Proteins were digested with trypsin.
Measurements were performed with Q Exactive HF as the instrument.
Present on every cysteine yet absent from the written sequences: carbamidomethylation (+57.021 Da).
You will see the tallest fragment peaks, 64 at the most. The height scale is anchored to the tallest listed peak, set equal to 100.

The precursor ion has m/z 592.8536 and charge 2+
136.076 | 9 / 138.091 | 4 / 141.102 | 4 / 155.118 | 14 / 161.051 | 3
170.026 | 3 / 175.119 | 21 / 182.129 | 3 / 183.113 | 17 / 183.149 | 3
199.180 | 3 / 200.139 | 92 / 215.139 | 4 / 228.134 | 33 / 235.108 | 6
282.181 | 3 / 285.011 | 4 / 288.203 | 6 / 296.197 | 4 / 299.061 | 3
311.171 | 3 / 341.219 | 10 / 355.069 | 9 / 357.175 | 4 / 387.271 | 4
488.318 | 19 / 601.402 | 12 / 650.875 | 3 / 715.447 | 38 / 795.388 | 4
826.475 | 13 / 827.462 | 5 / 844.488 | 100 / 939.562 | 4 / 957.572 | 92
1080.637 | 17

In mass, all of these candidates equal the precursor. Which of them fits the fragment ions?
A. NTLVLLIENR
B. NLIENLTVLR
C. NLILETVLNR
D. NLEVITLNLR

Choice B (NLIENLTVLR). Tally of matched b and y ions: 1 for A, 10 for B, 5 for C and 5 for D.

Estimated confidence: 99%
Peaks accounted for: y(7) (844.488) | y(8) (957.572) | a(2) (200.139) | y(6) (715.447) | b(2) (228.134) | y(1) (175.119) | y(4) (488.318) | y(7)-H2O (826.475) | y(5) (601.402) | b(3) (341.219) | y(2) (288.203) | y(7)-NH3 (827.462) | internal IEN (357.175) | y(8)-H2O (939.562) | y(3) (387.271) | internal LT (215.139)